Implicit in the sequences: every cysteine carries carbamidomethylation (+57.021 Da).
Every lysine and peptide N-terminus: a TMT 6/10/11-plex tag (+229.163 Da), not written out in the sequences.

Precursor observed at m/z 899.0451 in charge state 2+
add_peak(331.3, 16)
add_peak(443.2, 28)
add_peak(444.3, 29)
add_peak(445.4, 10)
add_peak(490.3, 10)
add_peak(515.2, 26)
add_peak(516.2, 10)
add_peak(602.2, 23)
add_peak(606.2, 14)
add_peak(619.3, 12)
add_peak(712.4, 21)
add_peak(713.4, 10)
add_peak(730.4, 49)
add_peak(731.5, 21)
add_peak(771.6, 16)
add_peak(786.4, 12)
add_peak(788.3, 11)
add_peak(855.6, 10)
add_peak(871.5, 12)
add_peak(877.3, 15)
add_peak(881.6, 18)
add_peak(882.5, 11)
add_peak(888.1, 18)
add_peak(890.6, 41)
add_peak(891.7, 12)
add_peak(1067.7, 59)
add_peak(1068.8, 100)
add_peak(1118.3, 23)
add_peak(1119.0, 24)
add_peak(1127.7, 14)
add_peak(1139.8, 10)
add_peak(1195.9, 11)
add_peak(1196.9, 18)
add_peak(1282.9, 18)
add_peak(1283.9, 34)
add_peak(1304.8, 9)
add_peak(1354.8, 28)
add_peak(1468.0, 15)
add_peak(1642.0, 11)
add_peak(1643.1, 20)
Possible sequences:
1. TLASQPALQALLSVR (very strong)
Mass error: +1.9 ppm
Cleavages seen: 7 of 14
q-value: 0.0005
Protein's organism: Paratrimastix pyriformis
Neutral mass: 1796.076 Da
Order taken from the database: P6-L8, A10-R15
Matched peaks:
786.4  y7
1067.7  y10
1195.9  y11
1282.9  y12
331.3  b1
444.3  b2
515.2  b3
602.2  b4
730.4  b5
1139.8  b9
712.4  b5-18
881.6  y8-18 or b7-17
445.4  b2 isotope
516.2  b3 isotope
731.5  b5 isotope

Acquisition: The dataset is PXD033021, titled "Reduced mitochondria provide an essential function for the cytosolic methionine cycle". This one is from Paratrimastix pyriformis. The sample: material: cells; tmt channels: differential centrifugation subcellular fractions (LOPIT). For digestion, trypsin was used. The instrument in this experiment was Orbitrap Fusion; ions were fragmented by CID. Fragments were measured at unit resolution, so match them within 0.5 m/z.